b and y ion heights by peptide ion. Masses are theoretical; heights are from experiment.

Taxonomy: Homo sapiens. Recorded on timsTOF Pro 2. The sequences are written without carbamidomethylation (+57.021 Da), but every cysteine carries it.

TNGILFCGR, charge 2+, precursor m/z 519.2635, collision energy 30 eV
273.119 380 b3
392.171 520 y3
539.240 999 y4
652.324 645 y5
765.408 370 y6
822.429 848 y7
936.472 354 y8

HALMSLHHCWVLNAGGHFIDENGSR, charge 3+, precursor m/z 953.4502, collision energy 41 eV
322.187 465 b3
453.228 999 b4
562.258 471 y5
637.289 339 b10++
677.285 723 y6
686.824 603 b11++
743.366 844 b12++
743.855 321 y14++
790.369 115 y7
790.403 614 b7
835.906 763 b14++
864.417 402 b15++
937.437 597 y8
961.457 838 b17++
1034.974 494 y18++
1103.503 436 y19++
1131.518 442 y10
1188.539 528 y11
1259.576 838 y12

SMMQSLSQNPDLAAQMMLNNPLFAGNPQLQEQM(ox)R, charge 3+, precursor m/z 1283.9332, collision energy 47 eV
579.255 387 y4
678.295 387 b6
707.314 999 y5
822.912 676 y14++
879.933 767 y15++
1045.510 619 y8
1059.017 718 y18++
1216.574 310 y10
1332.592 500 b12
1586.752 338 y28++

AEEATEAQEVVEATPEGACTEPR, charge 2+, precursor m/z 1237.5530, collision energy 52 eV
502.262 720 y4
662.293 999 y5
702.294 634 b7
790.351 836 y7
830.353 970 b8
959.395 615 b9
1016.447 999 y9
1058.464 653 b10
1117.494 547 y10
1157.532 307 b11
1188.531 634 y11
1317.574 547 y12

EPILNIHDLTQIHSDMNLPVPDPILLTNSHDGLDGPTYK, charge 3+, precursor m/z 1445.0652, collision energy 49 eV
565.298 764 y5
850.430 420 y8
932.484 437 b8
1043.025 176 b18++
1125.076 999 y21++
1141.086 823 b20++
1517.723 437 y14

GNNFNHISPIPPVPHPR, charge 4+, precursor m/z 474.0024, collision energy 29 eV
272.172 508 y2
399.188 302 b7++
400.232 519 y7++
409.231 371 y3
506.283 659 y4
605.352 556 y5
684.285 220 b6
702.405 999 y6
799.457 598 y7
884.401 216 b8

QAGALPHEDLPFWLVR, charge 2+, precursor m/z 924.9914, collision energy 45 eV
328.162 659 b4
387.271 999 y3
441.246 666 b5
675.357 538 b7
804.400 954 b8
817.472 870 y6
919.427 220 b9
930.556 386 y7
1045.583 659 y8
1174.625 719 y9

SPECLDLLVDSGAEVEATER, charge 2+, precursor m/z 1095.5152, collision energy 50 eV
587.249 802 b5
605.289 525 y5
702.276 707 b6
815.360 547 b7
928.444 554 b8
1027.513 160 b9
1163.517 379 y11
1262.586 642 y12
1357.630 999 b13
1375.670 474 y13

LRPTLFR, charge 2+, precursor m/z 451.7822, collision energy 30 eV
270.192 335 b2
435.271 258 y3
468.293 192 b4
536.319 198 y4
581.377 260 b5
633.372 999 y5
728.445 318 b6

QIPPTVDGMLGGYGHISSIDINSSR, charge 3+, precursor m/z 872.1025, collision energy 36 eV
463.226 493 y4
643.328 837 y12++
691.337 310 y6
781.882 884 y15++
804.421 506 y7
862.427 878 b17++
932.455 729 y18++
978.485 324 y9
989.968 500 y19++
1138.552 149 y22++
1187.079 999 y23++

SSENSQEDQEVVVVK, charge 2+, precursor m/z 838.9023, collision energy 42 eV
246.181 838 y2
304.114 580 b3
418.157 967 b4
444.318 822 y4
505.189 951 b5
543.386 604 y5
672.429 451 y6
800.488 435 y7
877.317 862 b8
915.515 999 y8
1005.376 653 b9
1044.557 234 y9
1172.616 250 y10
1259.648 475 y11
1332.555 491 b12
1373.691 532 y12

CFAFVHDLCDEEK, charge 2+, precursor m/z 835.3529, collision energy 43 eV
308.106 464 b2
379.143 999 b3
520.225 307 y4
526.212 207 b4
625.280 553 b5
680.256 203 y5
762.339 346 b6
793.340 282 y6
877.366 285 b7
908.367 510 y7
1045.426 282 y8
1144.494 489 y9
1291.562 232 y10

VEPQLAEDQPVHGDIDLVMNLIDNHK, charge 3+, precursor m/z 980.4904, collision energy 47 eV
513.242 663 y4
739.410 435 y6
758.357 785 b14++
853.453 999 y7
882.420 635 b8
916.970 663 y16++
965.496 749 y17++
984.493 599 y8
1087.039 892 y19++
1107.532 614 b10
1157.573 485 b21++
1187.079 457 y21++
1196.646 614 y10
1356.177 699 y24++

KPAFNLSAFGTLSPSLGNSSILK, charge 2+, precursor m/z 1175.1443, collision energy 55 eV
260.197 404 y2
297.192 606 b3
460.313 999 y4
671.388 225 b6
718.409 303 y7
758.420 606 b7
829.457 241 b8
976.525 208 b9
1015.578 780 y10
1102.610 741 y11
1334.710 168 b13
1373.763 432 y14
1520.832 241 y15